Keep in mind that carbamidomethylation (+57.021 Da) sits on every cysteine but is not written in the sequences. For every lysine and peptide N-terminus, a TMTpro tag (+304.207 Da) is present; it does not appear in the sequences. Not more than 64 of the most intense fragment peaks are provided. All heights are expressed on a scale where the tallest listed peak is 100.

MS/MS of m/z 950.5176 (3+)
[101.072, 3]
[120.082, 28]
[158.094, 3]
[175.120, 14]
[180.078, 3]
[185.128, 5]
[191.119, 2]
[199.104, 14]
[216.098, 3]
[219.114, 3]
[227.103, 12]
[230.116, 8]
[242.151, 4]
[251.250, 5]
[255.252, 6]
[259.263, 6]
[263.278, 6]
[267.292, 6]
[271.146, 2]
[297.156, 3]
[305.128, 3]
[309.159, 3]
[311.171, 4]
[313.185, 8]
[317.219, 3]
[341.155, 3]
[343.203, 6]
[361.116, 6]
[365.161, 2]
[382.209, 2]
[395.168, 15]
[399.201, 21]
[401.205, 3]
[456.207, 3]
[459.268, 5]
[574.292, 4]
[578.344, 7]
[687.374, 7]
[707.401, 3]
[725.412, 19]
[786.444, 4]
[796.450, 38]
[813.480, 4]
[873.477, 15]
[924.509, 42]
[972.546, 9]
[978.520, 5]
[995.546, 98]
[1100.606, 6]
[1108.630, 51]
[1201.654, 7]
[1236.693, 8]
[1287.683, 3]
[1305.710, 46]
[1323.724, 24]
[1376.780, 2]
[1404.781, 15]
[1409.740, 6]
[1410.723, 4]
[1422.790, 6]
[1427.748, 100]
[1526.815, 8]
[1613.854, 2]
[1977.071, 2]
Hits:
#1 TATFAQALQSVPETQVSVLDNGLR | near certain, 99%
Monoisotopic mass: 2848.5255 Da
Precursor error: +1.9 ppm
Matched intensity: 82%
Backbone bonds with an ion: 18 of 23
Measured neutral mass: 2848.531 Da
Cleavage: one end was not made by the enzyme
Marked peaks: 175.120: y1 | 459.268: y4 | 574.292: y5 | 687.374: y6 | 786.444: y7 | 873.477: y8 | 972.546: y9 | 1100.606: y10 | 1201.654: y11 | 1427.748: y13 | 1526.815: y14 | 1613.854: y15 | 578.344: b3 | 725.412: b4 | 796.450: b5 | 924.509: b6 | 995.546: b7 | 1108.630: b8 | 1236.693: b9 | 1323.724: b10 | 1422.790: b11 | 1977.071: b16 | 158.094: y1-NH3 | 1409.740: y13-H2O | 1410.723: y13-NH3 | 707.401: b4-H2O | 978.520: b7-NH3 | 1305.710: b10-H2O | 1404.781: b11-H2O | 185.128: int(AL) | 191.119: int(FA-CO) | 216.098: int(QS) | 219.114: int(FA) | 227.103: int(PE) | 242.151: int(LQ) | 313.185: int(QAL) | 456.207: int(PETQ) | 101.072: imm. Q | 120.082: imm. F

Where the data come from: The sample was taken from Cricetulus griseus. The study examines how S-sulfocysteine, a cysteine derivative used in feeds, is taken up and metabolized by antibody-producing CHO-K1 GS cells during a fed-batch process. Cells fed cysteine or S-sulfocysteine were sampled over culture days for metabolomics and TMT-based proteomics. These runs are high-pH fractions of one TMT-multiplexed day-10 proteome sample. Experimental condition: run type: fraction series; strain: CHO-K1 GS; material: cells; extract: tryptic peptides, high pH reversed-phase fraction; fraction: fraction 3. The proteins underwent trypsin digestion. Mass spectrometer: timsTOF Pro.